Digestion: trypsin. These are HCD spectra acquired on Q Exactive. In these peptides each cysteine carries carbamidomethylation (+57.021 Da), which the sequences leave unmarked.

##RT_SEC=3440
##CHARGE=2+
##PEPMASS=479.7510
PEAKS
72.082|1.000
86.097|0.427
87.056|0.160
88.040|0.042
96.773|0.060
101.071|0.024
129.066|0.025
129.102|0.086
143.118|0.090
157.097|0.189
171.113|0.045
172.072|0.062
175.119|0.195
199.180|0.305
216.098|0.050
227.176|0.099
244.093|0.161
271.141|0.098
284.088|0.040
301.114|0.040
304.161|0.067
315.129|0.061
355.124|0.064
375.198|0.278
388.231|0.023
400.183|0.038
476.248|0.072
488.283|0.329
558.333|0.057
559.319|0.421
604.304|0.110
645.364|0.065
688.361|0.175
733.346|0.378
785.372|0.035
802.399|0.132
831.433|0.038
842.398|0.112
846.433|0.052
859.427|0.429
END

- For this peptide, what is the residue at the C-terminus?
  Residue: arginine (R).

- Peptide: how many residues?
  9 residues in total.

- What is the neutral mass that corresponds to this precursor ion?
  957.487 Da, calculated as (m/z − 1.00728) × 2.

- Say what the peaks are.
  175.119 y1, 304.161 y2, 375.198 y3, 488.283 y4, 559.319 y5, 688.361 y6, 802.399 y7, 859.427 y8, 157.097 b2, 271.141 b3, 400.183 b4, 785.372 y7-NH3, 842.398 y8-NH3, 129.102 a2, 172.072 internal GN, 216.098 internal NE-CO, 244.093 internal NE, 301.114 internal GNE, 315.129 internal NEA, 72.082 immonium V, 86.097 immonium L/I, 87.056 immonium N

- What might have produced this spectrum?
  * VGNEALAER - 99%

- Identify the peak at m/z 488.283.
  What appears at m/z 488.283 is y4, namely the last 4 residues (LAER), charge 1+.

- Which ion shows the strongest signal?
  The identity of the m/z 72.082 peak is immonium V: the immonium ion of valine.

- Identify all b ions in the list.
  b2, b3 and b4.

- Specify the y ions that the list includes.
  y1, y2, y3, y4, y5, y6, y7 and y8.